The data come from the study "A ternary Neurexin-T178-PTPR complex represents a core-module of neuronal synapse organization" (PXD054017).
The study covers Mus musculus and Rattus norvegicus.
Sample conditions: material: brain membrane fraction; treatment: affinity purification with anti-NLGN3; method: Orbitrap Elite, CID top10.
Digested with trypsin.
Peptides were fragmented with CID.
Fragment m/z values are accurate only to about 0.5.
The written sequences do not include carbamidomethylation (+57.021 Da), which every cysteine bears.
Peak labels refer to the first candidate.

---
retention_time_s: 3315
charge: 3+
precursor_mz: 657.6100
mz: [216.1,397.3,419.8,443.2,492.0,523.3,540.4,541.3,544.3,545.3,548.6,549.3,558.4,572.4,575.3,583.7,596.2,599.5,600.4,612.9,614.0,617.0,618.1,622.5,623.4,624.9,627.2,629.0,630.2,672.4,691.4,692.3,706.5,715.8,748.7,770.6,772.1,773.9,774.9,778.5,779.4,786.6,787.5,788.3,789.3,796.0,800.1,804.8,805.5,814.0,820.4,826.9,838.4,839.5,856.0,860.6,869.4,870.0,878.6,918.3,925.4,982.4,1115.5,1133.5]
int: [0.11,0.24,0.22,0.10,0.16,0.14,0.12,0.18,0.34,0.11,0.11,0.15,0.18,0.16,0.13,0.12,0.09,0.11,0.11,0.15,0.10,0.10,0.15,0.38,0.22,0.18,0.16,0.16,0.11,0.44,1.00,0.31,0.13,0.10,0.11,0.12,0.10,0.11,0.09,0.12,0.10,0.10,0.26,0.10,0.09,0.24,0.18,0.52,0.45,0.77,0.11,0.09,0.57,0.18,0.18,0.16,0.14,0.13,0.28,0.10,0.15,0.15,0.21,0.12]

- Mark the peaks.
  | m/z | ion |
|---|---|
| 691.4 | y5 |
| 814.0 | y14++ |
| 838.4 | y6 |
| 804.8 | y14-H2O++ |
| 672.4 | b6 |
| 544.3 | y4 |
| 692.3 | y5 isotope |
| 878.6 | y15++ |
| 397.3 | y3 |
| 419.8 | y6++ |
| 541.3 | b5 |
| 839.5 | y6 isotope |
| 558.4 | b11-H2O++ |
| 492.0 | y8++ |
| 549.3 | y9++ |
| 925.4 | y7 |
| 523.3 | b5-H2O |
| 869.4 | b15++ or y15-H2O++ |
| 1133.5 | b11 |
| 545.3 | y4 isotope |
| 216.1 | b2 |
| 820.4 | y6-H2O |
| 715.8 | y12++ |

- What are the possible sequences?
  NTEPVMDSDGSFFM[Oxidation]YSK
Probability correct: 99%

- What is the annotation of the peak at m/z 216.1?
  You are looking at b2 at m/z 216.1, which corresponds to the first 2 residues (NT), charge 1+.

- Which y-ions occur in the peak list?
  y3, y4, y5, y6, y7, y8, y9, y12, y14 and y15.